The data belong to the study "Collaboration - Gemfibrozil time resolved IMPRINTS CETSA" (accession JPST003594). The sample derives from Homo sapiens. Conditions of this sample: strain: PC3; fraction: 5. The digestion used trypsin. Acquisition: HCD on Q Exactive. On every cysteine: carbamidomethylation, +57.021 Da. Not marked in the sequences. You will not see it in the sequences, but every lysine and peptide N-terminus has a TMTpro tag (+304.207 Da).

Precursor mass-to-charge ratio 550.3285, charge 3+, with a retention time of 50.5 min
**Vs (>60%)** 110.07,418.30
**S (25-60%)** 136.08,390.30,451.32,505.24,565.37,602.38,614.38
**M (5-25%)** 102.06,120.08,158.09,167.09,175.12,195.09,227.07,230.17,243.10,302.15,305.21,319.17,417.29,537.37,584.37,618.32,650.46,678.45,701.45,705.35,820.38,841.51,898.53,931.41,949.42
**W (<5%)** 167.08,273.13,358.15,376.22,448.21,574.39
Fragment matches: y1 +K (451.32), y2 +Y (614.38), y3(2+) +H (376.22), b1 +L (418.30), b2 +F (565.37), b3 +I (678.45), b4 +Y (841.51), b5 +G (898.53), a1 (390.30), a2 (537.37), a3 (650.46), internal GH-CO (167.09), internal GH (195.09), internal YGH (358.15), imm H (110.07), imm F (120.08), imm Y (136.08), cleaved tag (305.21)
Suggested sequence: LFIYGHYK [0.99]
PTMs: only the fixed ones
Formula: C69[13C]14H123N13[15N]4O17
Bonds covered: 7 of 7
Observed mass: 1647.964 Da
Stretches of unproven order: none